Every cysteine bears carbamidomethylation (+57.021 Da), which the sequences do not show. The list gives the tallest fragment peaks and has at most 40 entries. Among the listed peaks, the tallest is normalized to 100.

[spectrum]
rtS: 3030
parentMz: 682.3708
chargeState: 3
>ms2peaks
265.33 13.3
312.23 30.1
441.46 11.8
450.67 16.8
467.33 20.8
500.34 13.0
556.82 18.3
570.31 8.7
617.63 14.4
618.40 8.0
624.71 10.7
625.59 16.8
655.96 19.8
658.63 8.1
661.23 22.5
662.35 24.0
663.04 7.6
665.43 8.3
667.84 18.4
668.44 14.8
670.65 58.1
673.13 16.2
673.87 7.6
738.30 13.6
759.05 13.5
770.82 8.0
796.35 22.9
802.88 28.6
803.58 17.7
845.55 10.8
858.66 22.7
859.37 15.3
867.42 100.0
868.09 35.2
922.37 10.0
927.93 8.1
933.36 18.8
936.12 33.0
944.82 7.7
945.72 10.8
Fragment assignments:
| m/z | ion |
|---|---|
| 265.33 | b4 2+ |
| 312.23 | y2 |
| 450.67 | b7 2+ |
| 467.33 | y7 2+ |
| 500.34 | b8 2+ |
| 556.82 | b9 2+ |
| 570.31 | y4 |
| 625.59 | b10 2+ |
| 738.30 | b12 2+ |
| 759.05 | y12 2+ |
| 796.35 | y6 |
| 802.88 | b13 2+ |
| 867.42 | b14 2+ |
| 933.36 | y7 |
| 936.12 | b15 2+ |
| 944.82 | y15 2+ |
Assignment: RTRDELEVIHLIEEHR
Estimated probability: 0.99
Not ruled out: none
Mods: none; Elemental formula: C87H145N29O28; Explained intensity: 49%; Cleavages seen: 10 of 15; From protein: RNA-binding protein RO60 (RO60, P10155); Taxon: Homo sapiens; Measured neutral mass: 2044.091 Da

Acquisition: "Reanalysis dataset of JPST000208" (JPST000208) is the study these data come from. The sample was obtained from Homo sapiens. Sample details: material: cultured cells; health: colorectal cancer; mixed cell lines: SW480 (non-metastatic) and SW620 (metastatic). Protease used: trypsin. The instrument used was LTQ Orbitrap Velos. Expect fragment mass errors of up to 0.5 m/z.